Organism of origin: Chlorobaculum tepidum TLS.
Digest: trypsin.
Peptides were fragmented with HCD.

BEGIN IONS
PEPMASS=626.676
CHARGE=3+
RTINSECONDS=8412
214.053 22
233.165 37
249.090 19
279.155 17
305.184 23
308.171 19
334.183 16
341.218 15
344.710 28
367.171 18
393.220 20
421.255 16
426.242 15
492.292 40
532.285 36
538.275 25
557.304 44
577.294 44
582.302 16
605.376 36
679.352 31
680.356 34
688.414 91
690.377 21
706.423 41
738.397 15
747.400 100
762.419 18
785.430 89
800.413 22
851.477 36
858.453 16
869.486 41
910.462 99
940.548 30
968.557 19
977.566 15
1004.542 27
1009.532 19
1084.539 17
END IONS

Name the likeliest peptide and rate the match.
HAVIALTYVYGIGNTSAK
Est. probability: 0.99

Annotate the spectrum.
305.18: y3, 308.17: b3, 344.71: b7-H2O 2+, 421.26: b4, 426.24: b8-H2O 2+, 492.29: b5, 557.30: b10-H2O 2+, 577.29: y6, 605.38: b6, 688.41: b7-H2O, 690.38: y7, 706.42: b7, 747.40: y8, 851.48: b8-H2O, 869.49: b8, 910.46: y9, 968.56: b9, 1009.53: y10

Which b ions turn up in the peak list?
b3, b4, b5, b6, b7, b8 and b9.

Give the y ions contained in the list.
y3, y6, y7, y8, y9 and y10.